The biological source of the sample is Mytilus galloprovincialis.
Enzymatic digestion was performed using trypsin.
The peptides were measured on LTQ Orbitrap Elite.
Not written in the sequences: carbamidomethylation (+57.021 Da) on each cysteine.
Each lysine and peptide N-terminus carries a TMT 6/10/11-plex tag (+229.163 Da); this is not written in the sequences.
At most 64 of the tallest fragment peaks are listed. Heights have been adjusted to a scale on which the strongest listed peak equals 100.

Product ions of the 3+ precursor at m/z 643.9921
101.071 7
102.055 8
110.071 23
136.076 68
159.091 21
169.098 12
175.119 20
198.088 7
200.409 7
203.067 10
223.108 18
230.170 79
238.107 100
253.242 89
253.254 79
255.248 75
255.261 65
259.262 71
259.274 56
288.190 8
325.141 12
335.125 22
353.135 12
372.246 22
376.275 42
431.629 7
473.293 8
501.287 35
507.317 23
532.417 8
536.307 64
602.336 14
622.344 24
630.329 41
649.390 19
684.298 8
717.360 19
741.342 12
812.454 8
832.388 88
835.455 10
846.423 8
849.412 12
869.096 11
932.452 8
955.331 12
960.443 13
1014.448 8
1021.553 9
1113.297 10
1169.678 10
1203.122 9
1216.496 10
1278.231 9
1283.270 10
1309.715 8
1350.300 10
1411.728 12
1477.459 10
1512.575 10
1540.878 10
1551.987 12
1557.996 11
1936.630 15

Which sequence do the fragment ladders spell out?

The precursor ion at m/z 643.9921 carries charge 3+, so its neutral mass is 1928.954 Da.

Take water plus a proton (19.018) as the start and read the y series from the C-terminus:
y1 376.275: +357.257 = K(+229.16)
y2 536.307: +160.032 = C(+57.02)
y3 649.390: +113.083 = L/I
y4 812.454: +163.064 = Y
Subtract the last y ion from the whole peptide (MH+): 1117.51 = an unresolved gap

The b series goes from the N-terminus, and its starting value is a proton (1.007):
b2 372.246: +371.239 = tentatively A + A, after taking off the terminal +229.16
b3 501.287: +129.041 = E
b4 630.329: +129.042 = E
b5 717.360: +87.031 = S
b6 832.388: +115.028 = D
b7 960.443: +128.055 = Q

Joining the ladders at b 960.443 and y 812.454: 158.07 = a gap that could be A + S, or G + T

These steps get as far as {371.239}EESDQ{158.07}YLCK, leaving the gaps open. Any L could be I.

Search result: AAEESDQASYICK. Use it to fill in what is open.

(+229.16)-AA accounts for the 371.239 gap (calc. 371.237).
AS accounts for the 158.07 gap (calc. 158.069).
The whole peptide comes to 1928.956 Da, against 1928.954 measured.

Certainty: 0.99
Assigned peaks:
- 101.071: immonium Q
- 102.055: immonium E
- 136.076: immonium Y
- 230.170: intact tag
- 372.246: b2
- 376.275: y1
- 473.293: a3
- 501.287: b3
- 536.307: y2
- 602.336: a4
- 630.329: b4
- 649.390: y3
- 717.360: b5
- 812.454: y4
- 832.388: b6
- 932.452: a7
- 960.443: b7
- 1014.448: b8-NH3